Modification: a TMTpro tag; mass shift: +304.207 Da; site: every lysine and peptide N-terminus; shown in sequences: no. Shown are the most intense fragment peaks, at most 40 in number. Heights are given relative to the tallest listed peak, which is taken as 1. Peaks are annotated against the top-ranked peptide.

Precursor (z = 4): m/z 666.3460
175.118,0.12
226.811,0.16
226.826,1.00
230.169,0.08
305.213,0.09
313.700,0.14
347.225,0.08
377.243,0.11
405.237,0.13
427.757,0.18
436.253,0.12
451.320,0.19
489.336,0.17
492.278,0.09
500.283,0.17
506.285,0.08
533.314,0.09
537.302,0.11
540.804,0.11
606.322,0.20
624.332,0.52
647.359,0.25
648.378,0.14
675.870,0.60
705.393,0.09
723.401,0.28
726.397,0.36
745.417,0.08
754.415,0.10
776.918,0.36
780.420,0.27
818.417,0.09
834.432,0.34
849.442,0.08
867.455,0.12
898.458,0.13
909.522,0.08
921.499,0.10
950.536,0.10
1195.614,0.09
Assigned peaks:
y1 +K: 451.320
y3(2+) +EL: 347.225
y6(2+) +TRD: 533.314
y8(2+) +PM: 647.359
y9(2+) +G: 675.870
y10(2+) +T: 726.397
y11(2+) +T: 776.918
y12(2+) +D: 834.432
y13(2+) +Q: 898.458
b1 +M: 436.253
b2 +T: 537.302
b3 +S: 624.332
b4 +V: 723.401
b5 +G: 780.420
b6 +S: 867.455
b3-H2O: 606.322
b4-H2O: 705.393
b6-H2O: 849.442
cleaved tag: 305.213
Peptide matches:
1. MTSVGSQDTTGPMTRDELK (confidence 99%)
PTMs: only the fixed ones; Monoisotopic mass: 2661.3599 Da; Precursor mass error: -1.9 ppm; Explained intensity: 56%; Bonds covered: 14 of 18; Observed mass: 2661.355 Da; Order taken from the database: P12-M13, T14-D16, E17-L18

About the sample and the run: The digest was prepared with trypsin. Spectra from Orbitrap Fusion Lumos.